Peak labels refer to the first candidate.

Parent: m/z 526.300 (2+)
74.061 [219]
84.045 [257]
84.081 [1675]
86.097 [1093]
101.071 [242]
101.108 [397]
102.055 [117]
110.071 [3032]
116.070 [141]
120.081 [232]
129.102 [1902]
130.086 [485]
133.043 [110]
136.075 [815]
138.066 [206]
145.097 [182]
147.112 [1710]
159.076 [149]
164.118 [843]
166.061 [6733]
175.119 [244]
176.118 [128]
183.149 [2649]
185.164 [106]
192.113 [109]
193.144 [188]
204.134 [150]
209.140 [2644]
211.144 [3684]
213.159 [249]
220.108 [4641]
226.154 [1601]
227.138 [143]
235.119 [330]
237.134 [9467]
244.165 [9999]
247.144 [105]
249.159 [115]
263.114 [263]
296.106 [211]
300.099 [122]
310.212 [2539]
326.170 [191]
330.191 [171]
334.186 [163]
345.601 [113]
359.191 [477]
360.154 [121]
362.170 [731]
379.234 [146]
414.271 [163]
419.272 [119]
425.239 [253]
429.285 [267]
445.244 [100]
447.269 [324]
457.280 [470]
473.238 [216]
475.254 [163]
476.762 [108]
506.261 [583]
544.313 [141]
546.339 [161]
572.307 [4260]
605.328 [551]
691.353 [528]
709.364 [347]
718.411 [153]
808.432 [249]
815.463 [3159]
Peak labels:
147.112 → y1
244.165 → y2
359.191 → y3
506.261 → y4
605.328 → y5
718.411 → y6
815.463 → y7
476.762 → y8^2
237.134 → b2
334.186 → b3
447.269 → b4
546.339 → b5
808.432 → b7
129.102 → y1-H2O
130.086 → y1-NH3
226.154 → y2-H2O
227.138 → y2-NH3
209.140 → a2
419.272 → a4
183.149 → PI-CO internal
185.164 → IV-CO internal
211.144 → PI internal
213.159 → IV internal
235.119 → HP internal
247.144 → VF internal
310.212 → PIV internal
360.154 → FDP internal
362.170 → VFD internal
457.280 → PIVF internal
475.254 → IVFD internal
572.307 → PIVFD internal
84.081 → imm. K-NH3
86.097 → imm. L/I
101.108 → imm. K
110.071 → imm. H
120.081 → imm. F
Sequence: VHPIVFDPK 0.99
Chemical formula: C51H78N12O12 | Theoretical neutral mass: 1050.5862 Da | Explained intensity: 75% | Bonds covered: 8 of 8 | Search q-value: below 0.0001 | Species: Phaeodactylum tricornutum

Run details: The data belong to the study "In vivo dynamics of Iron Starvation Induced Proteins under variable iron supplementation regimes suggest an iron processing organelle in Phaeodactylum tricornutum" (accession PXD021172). organism=Phaeodactylum tricornutum. Sample details: material: cells. Enzyme used for proteolysis: trypsin. Instrument | Q Exactive Plus.